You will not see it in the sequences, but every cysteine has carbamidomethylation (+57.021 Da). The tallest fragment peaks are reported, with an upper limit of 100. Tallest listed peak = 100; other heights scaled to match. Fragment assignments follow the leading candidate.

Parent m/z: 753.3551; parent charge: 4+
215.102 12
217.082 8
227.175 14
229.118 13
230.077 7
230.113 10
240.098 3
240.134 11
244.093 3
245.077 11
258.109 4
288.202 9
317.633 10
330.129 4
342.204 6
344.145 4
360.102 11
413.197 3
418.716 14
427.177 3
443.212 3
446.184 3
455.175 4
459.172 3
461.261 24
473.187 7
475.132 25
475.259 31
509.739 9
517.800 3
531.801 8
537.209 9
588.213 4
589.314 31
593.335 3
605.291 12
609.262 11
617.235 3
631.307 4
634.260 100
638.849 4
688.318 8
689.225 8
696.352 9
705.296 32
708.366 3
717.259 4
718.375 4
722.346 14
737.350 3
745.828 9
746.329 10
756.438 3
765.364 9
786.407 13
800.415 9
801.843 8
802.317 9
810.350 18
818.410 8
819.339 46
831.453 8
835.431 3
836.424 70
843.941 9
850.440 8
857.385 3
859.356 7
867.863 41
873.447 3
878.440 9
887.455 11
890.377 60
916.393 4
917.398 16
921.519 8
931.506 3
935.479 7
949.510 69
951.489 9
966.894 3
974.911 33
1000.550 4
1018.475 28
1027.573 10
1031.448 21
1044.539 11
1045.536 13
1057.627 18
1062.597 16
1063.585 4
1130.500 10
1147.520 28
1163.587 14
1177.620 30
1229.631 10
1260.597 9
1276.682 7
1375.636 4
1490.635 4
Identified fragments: 537.209 [y4+] | 634.260 [y5+] | 317.633 [y5++] | 705.296 [y6+] | 819.339 [y7+] | 890.377 [y8+] | 1018.475 [y9+] | 509.739 [y9++] | 1147.520 [y10+] | 1260.597 [y11+] | 1375.636 [y12+] | 688.318 [y12++] | 1490.635 [y13+] | 745.828 [y13++] | 810.350 [y14++] | 867.863 [y15++] | 917.398 [y16++] | 974.911 [y17++] | 1031.448 [y18++] | 593.335 [b5+] | 708.366 [b6+] | 836.424 [b8+] | 418.716 [b8++] | 949.510 [b9+] | 475.259 [b9++] | 1062.597 [b10+] | 531.801 [b10++] | 1177.620 [b11+] | 589.314 [b11++] | 1276.682 [b12+] | 638.849 [b12++] | 696.352 [b13++] | 217.082 [y3-NH3++] | 617.235 [y5-NH3+] | 344.145 [y6-H2O++] | 802.317 [y7-NH3+] | 1130.500 [y10-NH3+] | 801.843 [y14-NH3++] | 859.356 [y15-NH3++] | 931.506 [b9-H2O+] | 921.519 [a9+] | 215.102 [internal-DV] | 227.175 [internal-IL] | 229.118 [internal-LD] | 244.093 [internal-DGA] | 245.077 [internal-DE] | 330.129 [internal-DVD] | 342.204 [internal-ILD] | 360.102 [internal-DED] | 443.212 [internal-LDVD] | 459.172 [internal-DVDE] | 473.187 [internal-EDDI] | 475.132 [internal-DEDD] | 746.329 [y13++ 13C]
ID: VKLDHDGAILDVDEDDIEKANAPSCDR
Chance of being right: 0.99
Precursor error: -2.4 ppm
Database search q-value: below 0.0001
Protein match: Unconventional myosin-XVIIIa (Myo18a, Q9JMH9)
Protein positions: 380-406
Organism: Mus musculus
Precursor neutral mass: 3009.391 Da

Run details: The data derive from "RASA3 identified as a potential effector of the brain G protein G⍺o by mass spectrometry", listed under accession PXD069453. Origin (species): Mus musculus. The sample: material: whole brain lysate immunoprecipitate; treatment: anti-Gαo IP, GDP; dose: 100 µM nucleotide; extract: gel plug in-gel tryptic digest. The proteins underwent trypsin digestion. Note that the instrument was Q Exactive Plus.